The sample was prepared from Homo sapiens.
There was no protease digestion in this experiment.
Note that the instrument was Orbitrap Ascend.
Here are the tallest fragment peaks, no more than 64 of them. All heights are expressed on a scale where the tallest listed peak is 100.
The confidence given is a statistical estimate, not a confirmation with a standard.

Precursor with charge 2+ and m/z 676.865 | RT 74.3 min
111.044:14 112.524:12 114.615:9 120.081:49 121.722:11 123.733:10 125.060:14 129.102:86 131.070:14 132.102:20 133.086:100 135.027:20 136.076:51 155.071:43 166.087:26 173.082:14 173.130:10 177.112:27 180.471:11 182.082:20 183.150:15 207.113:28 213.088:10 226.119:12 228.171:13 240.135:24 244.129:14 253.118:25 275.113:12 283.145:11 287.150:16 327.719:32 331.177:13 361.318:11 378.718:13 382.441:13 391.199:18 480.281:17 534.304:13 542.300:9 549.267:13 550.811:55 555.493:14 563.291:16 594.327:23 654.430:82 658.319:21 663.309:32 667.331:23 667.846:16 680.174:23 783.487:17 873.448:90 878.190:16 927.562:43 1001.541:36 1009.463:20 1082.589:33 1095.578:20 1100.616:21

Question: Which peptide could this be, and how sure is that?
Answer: KEFSGNPIKVSF [99%]

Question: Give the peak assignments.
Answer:
120.081	imm. F
166.087	y1
240.135	b2-H2O
253.118	y2
480.281	y4
542.300	b10-NH3++
549.267	b5
550.811	b10++
594.327	b11++
663.309	b6
873.448	b8
1001.541	b9
1082.589	b10-H2O
1095.578	y10
1100.616	b10

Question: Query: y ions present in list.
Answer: y1, y2, y4 and y10.

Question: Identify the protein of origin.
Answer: RNA-binding protein FUS (FUS, P35637), residues 357 to 368.